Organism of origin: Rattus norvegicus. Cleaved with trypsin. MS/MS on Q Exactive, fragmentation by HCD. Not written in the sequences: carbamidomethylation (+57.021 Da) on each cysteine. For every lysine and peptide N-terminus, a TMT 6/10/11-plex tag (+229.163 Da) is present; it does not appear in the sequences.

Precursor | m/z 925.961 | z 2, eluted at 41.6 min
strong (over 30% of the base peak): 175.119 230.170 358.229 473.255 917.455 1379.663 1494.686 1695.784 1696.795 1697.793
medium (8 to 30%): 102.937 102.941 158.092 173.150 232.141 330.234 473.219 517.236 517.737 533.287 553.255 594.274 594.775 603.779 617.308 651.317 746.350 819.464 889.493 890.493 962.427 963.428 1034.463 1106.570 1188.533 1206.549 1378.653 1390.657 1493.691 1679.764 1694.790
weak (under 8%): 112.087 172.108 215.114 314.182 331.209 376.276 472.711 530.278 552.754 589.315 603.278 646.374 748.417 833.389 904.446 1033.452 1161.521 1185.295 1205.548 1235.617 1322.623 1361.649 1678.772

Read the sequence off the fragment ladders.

The precursor has m/z 925.961 and charge 2+, which gives a neutral mass of 1849.907 Da.

The y ions, taken from the C-terminus, build up from water plus a proton (19.018):
y1 175.119: +156.101 = R
y2 232.141: +57.022 = G
y3 331.209: +99.068 = V
y5 533.287: +202.078 = a gap consistent with A + M, or D + S, or T + T
y6 646.374: +113.087 = L/I
y? 889.493: +243.119 = a gap consistent with G + W, or R + S
y? 1378.653: +489.160 = an unassigned stretch
y? 1493.691: +115.038 = D
Last y ion to MH+: 357.22 = Q with the terminal +229.16

In the b series, reading runs from the N-terminus and begins at a proton (1.007):
b1 358.229: +357.222 = Q with the terminal +229.16
b2 473.255: +115.026 = D
b3 530.278: +57.023 = G
b4 617.308: +87.030 = S
b5 746.350: +129.042 = E
b6 833.389: +87.039 = S
b7 962.427: +129.038 = E
b8 1033.452: +71.025 = A
b10 1205.548: +172.096 = a gap consistent with A + T

What the steps support is QDGSESEA[gap 172.096]L[gap 202.078]VGR; they leave the rest open. Each L may be isoleucine.

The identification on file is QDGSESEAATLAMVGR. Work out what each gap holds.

- AT: calculated 172.085, observed 172.096
- AM: calculated 202.078, observed 202.078
Whole peptide: calculated 1849.904 Da, measured 1849.907.

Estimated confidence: 0.99
Matched peaks:
112.087: Imm-R-NH3
158.092: y1-NH3
175.119: y1
215.114: y2-NH3
230.170: cleaved tag
232.141: y2
314.182: y3-NH3
330.234: a1
331.209: y3
358.229: b1
473.255: b2
530.278: b3
533.287: y5
589.315: a4
617.308: b4
646.374: y6
746.350: b5
833.389: b6
889.493: y9
917.455: precursor-NH3++
962.427: b7
963.428: b7 iso1
1033.452: b8
1188.533: b10-NH3
1205.548: b10
1206.549: b10 iso1
1361.649: y14-NH3
1378.653: y14
1493.691: y15